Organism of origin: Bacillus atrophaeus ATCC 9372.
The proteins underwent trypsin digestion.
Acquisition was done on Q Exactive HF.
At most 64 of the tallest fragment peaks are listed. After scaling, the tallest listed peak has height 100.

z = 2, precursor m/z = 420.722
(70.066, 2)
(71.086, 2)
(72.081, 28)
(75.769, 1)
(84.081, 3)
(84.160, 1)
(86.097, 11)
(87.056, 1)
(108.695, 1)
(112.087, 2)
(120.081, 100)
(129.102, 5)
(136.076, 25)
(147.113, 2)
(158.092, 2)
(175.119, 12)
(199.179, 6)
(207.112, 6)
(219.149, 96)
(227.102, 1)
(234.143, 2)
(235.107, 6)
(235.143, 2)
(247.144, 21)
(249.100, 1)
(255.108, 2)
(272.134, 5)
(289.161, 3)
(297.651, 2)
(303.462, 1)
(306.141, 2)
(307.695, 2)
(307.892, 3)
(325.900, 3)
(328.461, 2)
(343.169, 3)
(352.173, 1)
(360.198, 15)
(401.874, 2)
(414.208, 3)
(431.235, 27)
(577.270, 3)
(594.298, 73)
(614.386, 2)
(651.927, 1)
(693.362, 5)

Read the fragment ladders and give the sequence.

Precursor m/z = 420.722, charge = 2+, neutral mass = 839.429 Da.

The y-ion series, read from the C-terminus, with a start of 19.018 (water plus a proton):
y1 175.119: +156.101 = R
y2 289.161: +114.042 = N
y3 360.198: +71.037 = A
y4 431.235: +71.037 = A
y5 594.298: +163.063 = Y
y6 693.362: +99.064 = V
From the last y ion to the intact peptide (MH+): 147.07 = F

The matching sequence is FVYAANR, which has a calculated mass of 839.429 Da.

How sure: 99%
Annotated peaks: 120.081 (immonium F), 219.149 (a2), 594.298 (y5), 72.081 (immonium V), 431.235 (y4), 136.076 (immonium Y), 247.144 (b2), 360.198 (y3), 175.119 (y1), 207.112 (internal YA-CO), 235.107 (internal YA), 272.134 (y2-NH3), 693.362 (y6), 577.270 (y5-NH3), 343.169 (y3-NH3), 414.208 (y4-NH3), 289.161 (y2), 158.092 (y1-NH3), 297.651 (y5^2+), 112.087 (immonium R-NH3), 87.056 (immonium N)